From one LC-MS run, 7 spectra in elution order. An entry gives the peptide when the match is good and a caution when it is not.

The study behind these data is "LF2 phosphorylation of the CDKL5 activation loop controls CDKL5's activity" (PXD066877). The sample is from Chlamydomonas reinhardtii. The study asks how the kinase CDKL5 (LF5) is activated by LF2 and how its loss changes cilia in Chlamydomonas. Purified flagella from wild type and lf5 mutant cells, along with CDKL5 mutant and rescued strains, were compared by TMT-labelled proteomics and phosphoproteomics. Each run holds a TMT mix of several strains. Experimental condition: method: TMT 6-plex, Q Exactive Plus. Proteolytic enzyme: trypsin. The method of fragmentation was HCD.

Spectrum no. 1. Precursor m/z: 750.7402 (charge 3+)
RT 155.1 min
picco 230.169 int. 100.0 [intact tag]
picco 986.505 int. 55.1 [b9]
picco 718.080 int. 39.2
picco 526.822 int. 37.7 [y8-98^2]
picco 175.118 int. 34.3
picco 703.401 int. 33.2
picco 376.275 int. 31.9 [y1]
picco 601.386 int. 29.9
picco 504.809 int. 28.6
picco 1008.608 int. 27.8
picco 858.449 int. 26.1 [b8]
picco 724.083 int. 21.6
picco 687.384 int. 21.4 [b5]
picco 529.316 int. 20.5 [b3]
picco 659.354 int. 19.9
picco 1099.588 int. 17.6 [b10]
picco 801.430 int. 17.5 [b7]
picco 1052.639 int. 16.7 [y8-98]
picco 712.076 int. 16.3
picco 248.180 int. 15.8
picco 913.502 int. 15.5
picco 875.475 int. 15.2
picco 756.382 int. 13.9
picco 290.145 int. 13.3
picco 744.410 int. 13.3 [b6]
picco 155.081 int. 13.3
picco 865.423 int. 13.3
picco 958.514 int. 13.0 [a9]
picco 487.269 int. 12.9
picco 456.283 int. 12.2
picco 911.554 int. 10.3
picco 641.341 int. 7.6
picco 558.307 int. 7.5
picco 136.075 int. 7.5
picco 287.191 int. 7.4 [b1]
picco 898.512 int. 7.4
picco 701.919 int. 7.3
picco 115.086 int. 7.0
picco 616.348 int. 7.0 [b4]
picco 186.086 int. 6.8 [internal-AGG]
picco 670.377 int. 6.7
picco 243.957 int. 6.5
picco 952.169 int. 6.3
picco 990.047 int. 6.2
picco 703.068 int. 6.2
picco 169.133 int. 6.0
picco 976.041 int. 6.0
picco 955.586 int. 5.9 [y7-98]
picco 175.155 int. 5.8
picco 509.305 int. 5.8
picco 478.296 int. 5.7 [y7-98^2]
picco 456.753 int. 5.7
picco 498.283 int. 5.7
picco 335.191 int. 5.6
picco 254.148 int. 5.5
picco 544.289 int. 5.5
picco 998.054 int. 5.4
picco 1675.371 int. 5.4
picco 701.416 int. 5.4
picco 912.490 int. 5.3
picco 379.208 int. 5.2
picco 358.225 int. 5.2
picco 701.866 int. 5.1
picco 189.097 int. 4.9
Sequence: (+229.16)-GLESAGGGQLPPVTS(+79.97)GRK(+229.16) via the M+1 peak
Confidence: 75%
Not ruled out: (+229.16)-GLESAGGGQLPPVT(+79.97)SGRK(+229.16) via the M+1 peak (confidence 20%)
Too few site-determining ions to place the modification firmly.
Organism: Chlamydomonas reinhardtii

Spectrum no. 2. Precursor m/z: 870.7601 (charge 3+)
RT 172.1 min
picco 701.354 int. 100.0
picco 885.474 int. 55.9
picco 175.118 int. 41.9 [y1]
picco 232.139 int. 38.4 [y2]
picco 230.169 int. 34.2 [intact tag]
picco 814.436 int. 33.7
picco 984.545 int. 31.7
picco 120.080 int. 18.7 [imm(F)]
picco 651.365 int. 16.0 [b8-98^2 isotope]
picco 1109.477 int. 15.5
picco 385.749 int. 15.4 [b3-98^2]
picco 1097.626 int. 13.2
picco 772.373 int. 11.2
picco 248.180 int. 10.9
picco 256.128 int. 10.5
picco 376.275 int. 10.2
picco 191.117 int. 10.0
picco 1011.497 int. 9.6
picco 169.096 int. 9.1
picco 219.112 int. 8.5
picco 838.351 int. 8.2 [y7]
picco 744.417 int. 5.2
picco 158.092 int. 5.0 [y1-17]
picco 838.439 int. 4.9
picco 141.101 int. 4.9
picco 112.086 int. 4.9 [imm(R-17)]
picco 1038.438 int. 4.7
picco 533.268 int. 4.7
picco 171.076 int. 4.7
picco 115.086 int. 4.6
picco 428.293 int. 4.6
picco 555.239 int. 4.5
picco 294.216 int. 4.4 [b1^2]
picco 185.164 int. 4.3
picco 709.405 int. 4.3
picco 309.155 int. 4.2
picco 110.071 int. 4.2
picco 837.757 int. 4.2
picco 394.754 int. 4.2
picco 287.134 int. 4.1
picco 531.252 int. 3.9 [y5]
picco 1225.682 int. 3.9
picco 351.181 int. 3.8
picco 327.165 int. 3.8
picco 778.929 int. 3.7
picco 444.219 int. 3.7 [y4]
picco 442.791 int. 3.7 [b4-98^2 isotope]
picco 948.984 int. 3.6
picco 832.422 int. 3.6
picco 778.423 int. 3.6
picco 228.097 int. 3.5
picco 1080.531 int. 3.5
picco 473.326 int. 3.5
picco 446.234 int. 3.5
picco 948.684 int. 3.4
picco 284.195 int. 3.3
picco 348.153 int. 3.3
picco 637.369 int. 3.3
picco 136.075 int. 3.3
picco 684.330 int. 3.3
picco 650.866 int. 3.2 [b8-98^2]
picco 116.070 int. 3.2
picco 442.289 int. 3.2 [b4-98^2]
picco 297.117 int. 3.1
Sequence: (+229.16)-K(+229.16)NS(+79.97)INSSEVSSVC(+57.02)FSPDGR via the M+2 peak
Confidence: 25%
Not ruled out: (+229.16)-K(+229.16)NSINSSEVSS(+79.97)VC(+57.02)FSPDGR via the M+2 peak (confidence 15%); (+229.16)-K(+229.16)NSINSSEVS(+79.97)SVC(+57.02)FSPDGR via the M+2 peak (confidence 15%); (+229.16)-K(+229.16)NSINSS(+79.97)EVSSVC(+57.02)FSPDGR via the M+2 peak (confidence 5%)
Too few site-determining ions to place the modification firmly.

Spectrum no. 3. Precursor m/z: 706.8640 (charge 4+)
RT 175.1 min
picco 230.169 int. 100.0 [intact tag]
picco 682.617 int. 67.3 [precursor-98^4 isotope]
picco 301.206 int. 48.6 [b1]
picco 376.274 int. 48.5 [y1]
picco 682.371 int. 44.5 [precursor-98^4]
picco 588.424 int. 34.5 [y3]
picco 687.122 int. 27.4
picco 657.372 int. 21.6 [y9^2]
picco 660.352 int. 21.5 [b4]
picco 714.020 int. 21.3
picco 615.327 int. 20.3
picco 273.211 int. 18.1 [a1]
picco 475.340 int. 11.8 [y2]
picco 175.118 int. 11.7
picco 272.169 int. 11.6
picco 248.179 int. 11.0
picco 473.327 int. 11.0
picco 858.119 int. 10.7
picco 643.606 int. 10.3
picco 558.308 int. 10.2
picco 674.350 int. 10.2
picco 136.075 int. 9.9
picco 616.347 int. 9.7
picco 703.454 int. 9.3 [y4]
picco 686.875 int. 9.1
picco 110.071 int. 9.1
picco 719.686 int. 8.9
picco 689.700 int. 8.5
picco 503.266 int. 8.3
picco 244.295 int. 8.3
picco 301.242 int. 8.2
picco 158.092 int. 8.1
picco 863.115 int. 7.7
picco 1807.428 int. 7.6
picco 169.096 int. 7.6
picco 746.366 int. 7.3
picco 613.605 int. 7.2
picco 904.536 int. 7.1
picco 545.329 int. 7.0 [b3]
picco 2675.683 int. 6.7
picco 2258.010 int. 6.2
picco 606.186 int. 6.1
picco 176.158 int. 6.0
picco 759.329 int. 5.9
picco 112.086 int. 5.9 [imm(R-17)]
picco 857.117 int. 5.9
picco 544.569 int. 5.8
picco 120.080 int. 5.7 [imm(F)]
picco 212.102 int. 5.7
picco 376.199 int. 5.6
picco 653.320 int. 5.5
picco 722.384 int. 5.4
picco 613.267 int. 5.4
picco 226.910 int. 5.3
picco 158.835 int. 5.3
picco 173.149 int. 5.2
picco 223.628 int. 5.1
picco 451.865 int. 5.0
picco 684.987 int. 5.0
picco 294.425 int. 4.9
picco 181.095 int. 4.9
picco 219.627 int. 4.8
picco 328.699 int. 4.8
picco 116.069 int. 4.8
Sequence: (+229.16)-APFN(+0.98)GT(+79.97)EQLRSPNRNEDLVK(+229.16)
Confidence: 85%
Not ruled out: none in contention
Organism: Chlamydomonas reinhardtii

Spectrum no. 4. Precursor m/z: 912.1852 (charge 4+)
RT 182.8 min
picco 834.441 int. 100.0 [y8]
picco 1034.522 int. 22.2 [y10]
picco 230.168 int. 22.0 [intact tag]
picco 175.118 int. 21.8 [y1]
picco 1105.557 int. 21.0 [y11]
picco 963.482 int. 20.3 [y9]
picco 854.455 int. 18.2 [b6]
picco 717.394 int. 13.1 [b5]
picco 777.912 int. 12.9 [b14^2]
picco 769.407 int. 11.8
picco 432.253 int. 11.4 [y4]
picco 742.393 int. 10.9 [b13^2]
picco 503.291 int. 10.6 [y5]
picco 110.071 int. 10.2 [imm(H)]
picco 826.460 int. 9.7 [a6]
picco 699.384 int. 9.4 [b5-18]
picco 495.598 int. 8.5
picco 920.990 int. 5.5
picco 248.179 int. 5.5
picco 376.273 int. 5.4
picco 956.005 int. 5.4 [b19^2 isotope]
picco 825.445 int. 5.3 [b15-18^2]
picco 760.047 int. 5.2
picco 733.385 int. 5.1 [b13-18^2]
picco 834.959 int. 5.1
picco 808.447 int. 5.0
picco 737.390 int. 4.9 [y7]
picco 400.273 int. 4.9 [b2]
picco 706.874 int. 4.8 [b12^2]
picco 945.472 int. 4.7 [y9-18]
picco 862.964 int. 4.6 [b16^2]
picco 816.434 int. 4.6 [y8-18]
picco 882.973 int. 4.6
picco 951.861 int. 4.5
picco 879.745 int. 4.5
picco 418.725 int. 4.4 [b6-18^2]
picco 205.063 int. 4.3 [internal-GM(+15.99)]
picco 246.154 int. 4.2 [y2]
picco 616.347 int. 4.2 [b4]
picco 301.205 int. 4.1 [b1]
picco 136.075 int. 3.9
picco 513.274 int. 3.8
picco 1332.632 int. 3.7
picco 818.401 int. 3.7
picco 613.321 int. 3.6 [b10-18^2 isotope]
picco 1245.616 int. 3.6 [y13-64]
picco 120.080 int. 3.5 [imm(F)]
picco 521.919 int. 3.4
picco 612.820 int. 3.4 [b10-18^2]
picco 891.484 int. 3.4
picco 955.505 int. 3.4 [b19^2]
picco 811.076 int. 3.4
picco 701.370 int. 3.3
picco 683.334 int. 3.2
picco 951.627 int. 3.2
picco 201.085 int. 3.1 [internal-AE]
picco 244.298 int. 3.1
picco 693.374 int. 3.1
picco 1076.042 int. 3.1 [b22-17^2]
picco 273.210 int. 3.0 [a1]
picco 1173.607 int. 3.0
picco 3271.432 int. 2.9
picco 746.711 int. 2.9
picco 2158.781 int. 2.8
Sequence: (+229.16)-AVSETHPPGHGLAALGGGAGSNS(+79.97)GM(+15.99)AAEPSFASVAR via the M+2 peak
Confidence: 45%
Not ruled out: (+229.16)-AVSETHPPGHGLAALGGGAGS(+79.97)NSGM(+15.99)AAEPSFASVAR via the M+2 peak (confidence 40%); (+229.16)-AVSETHPPGHGLAALGGGAGS(+79.97)N(+0.98)SGM(+15.99)AAEPSFASVAR via the M+1 peak (confidence 15%)
Organism: Chlamydomonas reinhardtii

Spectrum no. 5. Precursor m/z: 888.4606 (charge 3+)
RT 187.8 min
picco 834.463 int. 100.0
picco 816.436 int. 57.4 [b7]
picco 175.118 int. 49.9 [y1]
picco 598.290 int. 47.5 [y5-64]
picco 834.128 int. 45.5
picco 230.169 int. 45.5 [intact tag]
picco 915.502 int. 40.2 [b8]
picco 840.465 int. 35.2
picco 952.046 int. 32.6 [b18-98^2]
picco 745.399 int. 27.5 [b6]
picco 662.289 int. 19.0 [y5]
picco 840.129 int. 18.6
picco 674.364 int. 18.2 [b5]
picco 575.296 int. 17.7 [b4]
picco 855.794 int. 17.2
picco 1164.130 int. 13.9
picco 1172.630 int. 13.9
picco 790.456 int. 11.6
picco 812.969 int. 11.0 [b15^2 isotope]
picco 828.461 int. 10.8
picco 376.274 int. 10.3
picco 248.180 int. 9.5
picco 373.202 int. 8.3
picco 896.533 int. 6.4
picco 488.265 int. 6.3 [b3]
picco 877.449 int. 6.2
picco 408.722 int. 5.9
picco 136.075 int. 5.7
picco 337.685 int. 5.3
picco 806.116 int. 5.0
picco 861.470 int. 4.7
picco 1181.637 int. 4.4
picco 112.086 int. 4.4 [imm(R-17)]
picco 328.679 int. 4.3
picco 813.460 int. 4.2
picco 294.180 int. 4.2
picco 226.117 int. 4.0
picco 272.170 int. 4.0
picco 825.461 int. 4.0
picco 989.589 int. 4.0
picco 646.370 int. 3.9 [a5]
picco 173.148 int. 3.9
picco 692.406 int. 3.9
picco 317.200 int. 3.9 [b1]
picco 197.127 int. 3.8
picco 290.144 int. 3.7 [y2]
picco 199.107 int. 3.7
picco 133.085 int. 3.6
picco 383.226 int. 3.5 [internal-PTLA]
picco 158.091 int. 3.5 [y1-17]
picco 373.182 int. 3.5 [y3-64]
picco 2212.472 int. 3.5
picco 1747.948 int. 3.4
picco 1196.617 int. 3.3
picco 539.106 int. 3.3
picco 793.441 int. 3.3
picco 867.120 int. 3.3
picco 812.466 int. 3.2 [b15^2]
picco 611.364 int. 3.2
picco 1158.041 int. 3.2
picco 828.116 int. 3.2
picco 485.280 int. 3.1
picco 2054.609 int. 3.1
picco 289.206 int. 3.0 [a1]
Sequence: (+229.16)-SGNSVAAVPTLALGRPVT(+79.97)PQM(+15.99)DR via the M+1 peak
Confidence: 98%
Not ruled out: none in contention
Organism: Chlamydomonas reinhardtii

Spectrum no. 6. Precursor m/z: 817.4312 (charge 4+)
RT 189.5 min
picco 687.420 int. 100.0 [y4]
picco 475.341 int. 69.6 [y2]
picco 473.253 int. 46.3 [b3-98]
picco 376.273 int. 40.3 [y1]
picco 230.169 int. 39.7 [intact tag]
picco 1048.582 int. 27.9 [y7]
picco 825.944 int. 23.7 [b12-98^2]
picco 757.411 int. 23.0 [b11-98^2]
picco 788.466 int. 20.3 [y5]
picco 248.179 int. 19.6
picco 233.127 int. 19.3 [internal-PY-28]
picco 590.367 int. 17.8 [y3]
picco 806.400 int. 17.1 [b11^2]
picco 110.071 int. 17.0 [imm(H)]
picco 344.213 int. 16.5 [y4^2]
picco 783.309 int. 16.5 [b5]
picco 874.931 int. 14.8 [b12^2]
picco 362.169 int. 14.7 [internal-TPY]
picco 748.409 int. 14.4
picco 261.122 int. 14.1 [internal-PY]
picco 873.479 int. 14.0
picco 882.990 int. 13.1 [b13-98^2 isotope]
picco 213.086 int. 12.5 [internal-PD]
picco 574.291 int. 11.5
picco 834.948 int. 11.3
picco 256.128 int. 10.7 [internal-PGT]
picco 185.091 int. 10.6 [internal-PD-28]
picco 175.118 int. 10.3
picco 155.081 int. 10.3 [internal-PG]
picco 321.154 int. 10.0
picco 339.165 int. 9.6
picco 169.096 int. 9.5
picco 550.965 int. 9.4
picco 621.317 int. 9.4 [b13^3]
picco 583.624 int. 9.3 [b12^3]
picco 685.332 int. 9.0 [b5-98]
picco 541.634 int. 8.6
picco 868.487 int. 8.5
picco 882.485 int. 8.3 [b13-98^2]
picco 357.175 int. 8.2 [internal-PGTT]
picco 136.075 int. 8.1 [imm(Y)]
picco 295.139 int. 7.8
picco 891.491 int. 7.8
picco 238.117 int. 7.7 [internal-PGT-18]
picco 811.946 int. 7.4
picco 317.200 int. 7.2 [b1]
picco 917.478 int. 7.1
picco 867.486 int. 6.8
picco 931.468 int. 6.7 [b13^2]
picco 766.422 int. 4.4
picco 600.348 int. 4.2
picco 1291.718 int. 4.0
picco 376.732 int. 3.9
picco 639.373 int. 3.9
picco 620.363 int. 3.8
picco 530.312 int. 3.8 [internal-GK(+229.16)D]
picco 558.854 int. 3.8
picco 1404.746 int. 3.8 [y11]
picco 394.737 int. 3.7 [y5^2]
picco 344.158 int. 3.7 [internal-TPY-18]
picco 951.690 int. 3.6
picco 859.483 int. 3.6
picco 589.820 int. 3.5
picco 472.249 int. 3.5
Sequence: (+229.16)-SSS(+79.97)PDVSLGK(+229.16)DHIPGTTPYTPDVK(+229.16) via the M+1 peak
Confidence: 75%
Not ruled out: (+229.16)-SS(+79.97)SPDVSLGK(+229.16)DHIPGTTPYTPDVK(+229.16) via the M+1 peak (confidence 20%)
Too few site-determining ions to place the modification firmly.
Organism: Chlamydomonas reinhardtii

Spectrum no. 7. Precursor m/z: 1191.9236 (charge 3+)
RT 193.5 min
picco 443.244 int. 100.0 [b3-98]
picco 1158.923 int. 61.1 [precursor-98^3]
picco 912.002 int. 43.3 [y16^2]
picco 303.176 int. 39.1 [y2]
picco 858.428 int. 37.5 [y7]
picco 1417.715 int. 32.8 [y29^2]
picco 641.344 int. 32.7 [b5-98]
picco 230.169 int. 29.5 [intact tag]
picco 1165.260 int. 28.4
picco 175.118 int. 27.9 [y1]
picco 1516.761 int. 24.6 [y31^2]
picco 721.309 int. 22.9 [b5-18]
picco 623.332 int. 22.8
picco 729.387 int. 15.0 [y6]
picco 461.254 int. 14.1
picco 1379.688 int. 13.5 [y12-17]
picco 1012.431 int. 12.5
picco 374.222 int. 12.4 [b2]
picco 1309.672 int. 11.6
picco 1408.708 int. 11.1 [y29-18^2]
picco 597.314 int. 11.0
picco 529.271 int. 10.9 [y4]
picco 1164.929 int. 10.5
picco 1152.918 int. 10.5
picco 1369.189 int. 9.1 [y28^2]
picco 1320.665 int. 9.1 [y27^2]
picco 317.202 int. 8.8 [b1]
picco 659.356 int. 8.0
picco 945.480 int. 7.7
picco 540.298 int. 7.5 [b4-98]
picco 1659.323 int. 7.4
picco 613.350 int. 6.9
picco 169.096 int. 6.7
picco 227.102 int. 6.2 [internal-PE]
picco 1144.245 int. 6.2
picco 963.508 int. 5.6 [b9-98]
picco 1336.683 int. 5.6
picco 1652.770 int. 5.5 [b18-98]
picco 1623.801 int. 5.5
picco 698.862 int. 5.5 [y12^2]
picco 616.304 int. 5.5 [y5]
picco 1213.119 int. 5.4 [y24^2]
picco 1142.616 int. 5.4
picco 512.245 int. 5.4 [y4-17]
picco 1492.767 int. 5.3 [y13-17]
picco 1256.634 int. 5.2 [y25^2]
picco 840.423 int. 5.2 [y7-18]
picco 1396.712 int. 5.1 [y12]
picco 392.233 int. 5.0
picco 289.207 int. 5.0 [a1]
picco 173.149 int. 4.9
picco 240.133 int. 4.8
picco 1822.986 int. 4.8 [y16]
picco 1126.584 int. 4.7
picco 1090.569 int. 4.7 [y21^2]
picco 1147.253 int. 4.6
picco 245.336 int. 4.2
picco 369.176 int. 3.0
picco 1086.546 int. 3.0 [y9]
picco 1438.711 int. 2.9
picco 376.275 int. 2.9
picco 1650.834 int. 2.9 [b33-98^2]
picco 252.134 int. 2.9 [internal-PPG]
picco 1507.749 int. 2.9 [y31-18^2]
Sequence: (+229.16)-SGS(+79.97)PTPPGASSSAAGGGDITVLPGRLDELSPEQR via the M+1 peak
Confidence: 75%
Not ruled out: (+229.16)-SGSPT(+79.97)PPGASSSAAGGGDITVLPGRLDELSPEQR via the M+1 peak (confidence 20%)
Too few site-determining ions to place the modification firmly.